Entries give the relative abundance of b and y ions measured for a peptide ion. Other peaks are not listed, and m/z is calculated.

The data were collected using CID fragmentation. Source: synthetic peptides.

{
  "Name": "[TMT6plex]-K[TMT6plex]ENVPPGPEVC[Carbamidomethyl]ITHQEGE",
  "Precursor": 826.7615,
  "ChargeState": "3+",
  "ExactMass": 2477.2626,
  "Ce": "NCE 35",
  "peaks": [[358.7390, 9, "b2++"], [407.1905, 1, "y7++"], [415.7604, 34, "b3++"], [462.1831, 6, "y4"], [465.2946, 52, "b4++"], [487.2058, 1, "y8++"], [513.8210, 27, "b5++"], [536.7401, 1, "y9++"], [562.3474, 2, "b6++"], [587.4281, 6, "b1"], [590.8582, 15, "b7++"], [599.2420, 14, "y5"], [601.2614, 3, "y10++"], [639.3845, 2, "b8++"], [649.7877, 3, "y11++"], [678.2985, 27, "y12++"], [700.2897, 16, "y6"], [703.9058, 32, "b9++"], [716.4707, 100, "b2"], [726.8248, 3, "y13++"], [753.4401, 40, "b10++"], [775.3512, 99, "y14++"], [813.3737, 5, "y7"], [830.5136, 12, "b3"], [833.4554, 20, "b11++"], [889.9974, 29, "b12++"], [929.5820, 100, "b4"], [940.5212, 39, "b13++"], [946.4282, 1, "y17++"], [973.4044, 9, "y8"], [1009.0507, 21, "b14++"], [1026.6348, 3, "b5"], [1072.4728, 5, "y9"], [1073.0800, 4, "b15++"], [1180.7090, 3, "b7"], [1201.5154, 1, "y10"], [1298.5681, 4, "y11"], [1355.5896, 4, "y12"], [1452.6423, 12, "y13"], [1505.8728, 1, "b10"], [1549.6952, 15, "y14"]]
}

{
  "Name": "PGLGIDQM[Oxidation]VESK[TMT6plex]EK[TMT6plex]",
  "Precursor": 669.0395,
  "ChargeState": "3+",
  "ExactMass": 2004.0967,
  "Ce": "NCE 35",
  "peaks": [[268.1656, 9, "b3"], [325.1870, 13, "b4"], [376.2757, 11, "y1"], [431.7917, 8, "y3++"], [438.2711, 13, "b5"], [475.3078, 29, "y4++"], [505.3183, 19, "y2"], [539.8290, 40, "y5++"], [553.2980, 48, "b6"], [589.3633, 32, "y6++"], [662.8810, 44, "y7++"], [681.3566, 3, "b7"], [726.9103, 98, "y8++"], [750.9001, 12, "b12++"], [784.4237, 100, "y9++"], [815.4214, 6, "b13++"], [828.3920, 4, "b8"], [840.9658, 24, "y10++"], [862.5762, 2, "y3"], [869.4765, 66, "y11++"], [926.0185, 28, "y12++"], [927.4604, 13, "b9"], [949.6083, 2, "y4"], [954.5292, 7, "y13++"], [1056.5031, 7, "b10"]]
}

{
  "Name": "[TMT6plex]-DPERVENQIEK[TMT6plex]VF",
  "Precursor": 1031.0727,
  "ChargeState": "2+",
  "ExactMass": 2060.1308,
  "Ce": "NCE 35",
  "peaks": [[345.1971, 4, "b1"], [622.4125, 3, "y3"], [655.8488, 2, "b9++"], [727.3936, 2, "b4"], [745.9301, 4, "y10++"], [751.4551, 3, "y4"], [810.4514, 1, "y11++"], [826.4620, 4, "b5"], [858.9777, 100, "y12++"], [864.5392, 4, "y5"], [898.9990, 7, "b11++"], [948.5332, 20, "b12++"], [955.5046, 3, "b6"], [992.5978, 3, "y6"], [1106.6407, 3, "y7"], [1197.6061, 1, "b8"], [1235.6833, 1, "y8"], [1310.6902, 1, "b9"], [1334.7517, 2, "y9"], [1439.7328, 3, "b10"], [1716.9482, 2, "y12"]]
}

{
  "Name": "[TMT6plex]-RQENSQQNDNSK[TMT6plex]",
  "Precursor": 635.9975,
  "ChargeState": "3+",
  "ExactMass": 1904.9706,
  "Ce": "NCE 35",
  "peaks": [[257.6686, 5, "b2++"], [289.1790, 6, "y3++"], [322.1899, 17, "b3++"], [376.2757, 18, "y1"], [379.2113, 7, "b4++"], [386.2713, 6, "b1"], [422.7274, 7, "b5++"], [463.3078, 27, "y2"], [467.7432, 7, "y6++"], [486.7567, 14, "b6++"], [514.3299, 8, "b2"], [550.7859, 21, "b7++"], [577.3507, 77, "y3"], [607.8074, 43, "b8++"], [643.3725, 2, "b3"], [665.3209, 100, "b9++"], [692.3776, 21, "y4"], [722.3423, 15, "b10++"], [757.4154, 5, "b4"], [760.8605, 1, "y11++"], [765.8583, 6, "b11++"], [806.4205, 16, "y5"], [844.4474, 6, "b5"], [934.4791, 9, "y6"], [972.5060, 9, "b6"], [1062.5377, 2, "y7"], [1100.5646, 4, "b7"], [1149.5697, 2, "y8"], [1392.6553, 1, "y10"]]
}

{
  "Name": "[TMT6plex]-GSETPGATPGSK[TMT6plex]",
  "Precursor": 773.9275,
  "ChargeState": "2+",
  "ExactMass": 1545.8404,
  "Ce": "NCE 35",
  "peaks": [[287.1917, 3, "b1"], [374.2237, 7, "b2"], [376.2757, 11, "y1"], [463.3078, 9, "y2"], [472.2741, 1, "y8++"], [503.2663, 47, "b3"], [520.3292, 5, "y3"], [587.3193, 1, "y10++"], [604.3140, 59, "b4"], [617.3820, 100, "y4"], [701.3668, 4, "b5"], [718.4297, 25, "y5"], [758.3882, 10, "b6"], [789.4668, 6, "y6"], [829.4253, 25, "b7"], [846.4882, 9, "y7"], [930.4730, 38, "b8"], [943.5410, 81, "y8"], [1027.5258, 1, "b9"], [1044.5887, 20, "y9"], [1084.5472, 3, "b10"], [1171.5792, 5, "b11"], [1173.6312, 4, "y10"], [1260.6633, 3, "y11"]]
}

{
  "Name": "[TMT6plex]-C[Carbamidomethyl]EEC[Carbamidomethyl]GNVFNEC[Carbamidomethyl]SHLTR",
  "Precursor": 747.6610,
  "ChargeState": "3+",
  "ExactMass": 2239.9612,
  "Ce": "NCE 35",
  "peaks": [[276.1666, 17, "y2"], [387.1898, 8, "y6++"], [389.2507, 17, "y3"], [390.2009, 17, "b1"], [508.7325, 17, "y8++"], [519.2435, 25, "b2"], [526.3096, 33, "y4"], [582.2667, 58, "y9++"], [613.3416, 42, "y5"], [631.8010, 25, "y10++"], [648.2861, 58, "b3"], [688.8224, 17, "y11++"], [717.3331, 50, "y12++"], [773.3723, 50, "y6"], [797.3484, 8, "y13++"], [808.3167, 33, "b4"], [865.3381, 25, "b5"], [902.4149, 67, "y7"], [926.8661, 50, "b13++"], [979.3811, 100, "b6"], [983.4082, 33, "b14++"], [1016.4578, 100, "y8"], [1033.9320, 25, "b15++"], [1078.4495, 83, "b7"], [1163.5262, 75, "y9"], [1225.5179, 17, "b8"], [1339.5608, 17, "b9"]]
}

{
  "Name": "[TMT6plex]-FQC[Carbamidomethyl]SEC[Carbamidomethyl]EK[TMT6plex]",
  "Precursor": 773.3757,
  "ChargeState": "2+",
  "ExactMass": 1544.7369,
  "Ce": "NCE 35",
  "peaks": [[376.2757, 52, "y1"], [377.2386, 44, "b1"], [505.2972, 55, "b2"], [665.3278, 96, "b3"], [752.3599, 21, "b4"], [794.3916, 17, "y4"], [881.4236, 100, "y5"], [1041.4542, 78, "y6"], [1169.5128, 48, "y7"], [1170.4757, 71, "b7"]]
}

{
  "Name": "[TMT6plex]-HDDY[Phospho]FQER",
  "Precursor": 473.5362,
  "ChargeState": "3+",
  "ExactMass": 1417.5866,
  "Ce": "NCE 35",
  "peaks": [[175.1190, 18, "y1"], [184.1182, 6, "b1++"], [241.6317, 19, "b2++"], [290.1479, 19, "y4++"], [299.1451, 74, "b3++"], [304.1616, 41, "y2"], [367.2291, 38, "b1"], [411.6628, 35, "y5++"], [420.6600, 100, "b4++"], [432.2201, 75, "y3"], [482.2561, 18, "b2"], [494.1942, 11, "b5++"], [526.6897, 9, "y7++"], [558.2234, 14, "b6++"], [579.2885, 80, "y4"], [597.2830, 29, "b3"], [622.7448, 11, "b7++"], [822.3182, 39, "y5"], [840.3127, 19, "b4"], [937.3452, 6, "y6"], [987.3811, 7, "b5"]]
}

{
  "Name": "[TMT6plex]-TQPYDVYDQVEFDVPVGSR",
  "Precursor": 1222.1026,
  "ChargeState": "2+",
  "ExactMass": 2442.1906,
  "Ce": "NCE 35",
  "peaks": [[418.2408, 1, "y4"], [459.2765, 17, "b2"], [515.2936, 24, "y5"], [556.3292, 1, "b3"], [614.3621, 100, "y6"], [616.8171, 3, "y11++"], [719.3926, 8, "b4"], [729.3890, 7, "y7"], [834.4195, 70, "b5"], [876.4574, 12, "y8"], [933.4879, 12, "b6"], [1005.5000, 10, "y9"], [1096.5513, 6, "b7"], [1104.5684, 5, "y10"], [1211.5781, 19, "b8"], [1232.6270, 16, "y11"], [1339.6367, 4, "b9"], [1347.6539, 9, "y12"], [1438.7052, 7, "b10"], [1510.7173, 10, "y13"], [1567.7478, 8, "b11"], [1609.7856, 29, "y14"], [1714.8162, 2, "b12"], [1724.8126, 4, "y15"], [1829.8431, 30, "b13"], [1928.9115, 10, "b14"], [1984.9287, 15, "y17"]]
}